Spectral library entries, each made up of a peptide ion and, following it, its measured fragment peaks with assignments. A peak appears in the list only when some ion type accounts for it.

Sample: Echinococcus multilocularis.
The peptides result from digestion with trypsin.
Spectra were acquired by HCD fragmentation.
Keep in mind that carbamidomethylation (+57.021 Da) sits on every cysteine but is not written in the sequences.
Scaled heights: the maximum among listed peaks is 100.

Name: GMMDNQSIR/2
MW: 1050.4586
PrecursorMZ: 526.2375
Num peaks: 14
84.045 16 imm Q-NH3
86.097 58 imm L/I
87.056 26 imm N
88.040 21 imm D
101.071 22 imm Q
104.053 100 imm M
161.074 70 a2
175.119 80 y1
189.069 30 b2
375.235 24 y3
503.295 17 y4
617.336 57 y5
732.364 81 y6
863.402 52 y7
Confidence: 99%

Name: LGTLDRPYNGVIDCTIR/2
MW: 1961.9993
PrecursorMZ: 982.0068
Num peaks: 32
158.093 6 y1-NH3
175.119 40 y1
229.118 4 int. LD
254.150 5 b3-H2O
271.176 5 y2-NH3
272.160 9 b3
288.203 6 y2
389.253 4 y3
532.258 6 y4-NH3
549.281 100 y4
628.379 5 a6
639.342 6 b6-NH3
656.374 21 b6
664.310 7 y5
723.373 4 y12-H2O++
723.862 9 y12-NH3++
732.374 86 y12++
777.393 7 y6
915.475 10 y8-H2O
933.489 12 y8
973.005 21 prec-H2O++
973.498 32 prec-NH3++
1030.510 9 y9-NH3
1047.527 6 y9
1087.556 5 b10
1158.632 4 a11
1186.625 9 b11
1271.709 5 a12
1290.621 4 y11-NH3
1299.703 8 b12
1307.641 55 y11
1414.730 61 b13
Confidence: 99%

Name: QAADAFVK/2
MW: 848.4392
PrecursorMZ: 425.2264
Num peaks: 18
72.082 97 imm V
84.045 8 imm Q-NH3
84.082 20 imm K-NH3
101.071 6 a1
120.081 100 imm F
129.102 27 y1-H2O
130.086 15 y1-NH3
147.113 29 y1
183.076 5 b2-NH3
246.182 11 y2
258.109 5 int. AAD
368.155 6 b4-H2O
416.223 6 prec-H2O++
439.192 11 b5-H2O
464.287 9 y4
579.313 6 y5
586.262 9 b6-H2O
650.348 5 y6
Confidence: 99%

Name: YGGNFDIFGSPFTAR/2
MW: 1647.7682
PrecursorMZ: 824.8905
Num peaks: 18
120.081 27 imm F
136.076 39 imm Y
175.119 16 y1
221.092 15 b2
229.093 9 int. GGN
262.117 7 int. NF
278.114 8 b3
392.156 7 b4
539.224 9 b5
591.321 28 y5
637.226 12 b6-NH3
654.254 8 b6
678.357 13 y6
735.378 58 y7
882.446 100 y8
995.530 37 y9
1110.559 40 y10
1257.632 14 y11
Confidence: 99%

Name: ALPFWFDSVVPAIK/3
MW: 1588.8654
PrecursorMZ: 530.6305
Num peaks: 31
120.081 36 imm F
129.103 14 y1-H2O
130.087 9 y1-NH3
141.102 9 int. PA-CO
147.113 17 y1
157.134 76 a2
159.092 19 imm W
159.113 9 int. SV-CO
169.097 44 int. PA
185.129 19 b2
187.108 5 int. SV
197.129 5 int. VP
214.647 9 y4++
217.134 45 int. PF-CO
245.129 38 int. PF
260.197 23 y2
268.166 8 int. VPA
282.181 23 b3
306.160 9 int. FW-CO
331.234 9 y3
334.155 7 int. FW
381.252 5 int. VPAI
428.287 100 y4
431.207 20 int. PFW
527.355 32 y5
578.278 8 int. PFWF
626.424 5 y6
693.303 13 int. PFWFD
713.457 11 y7
828.483 8 y8
975.545 5 y9
Confidence: 99%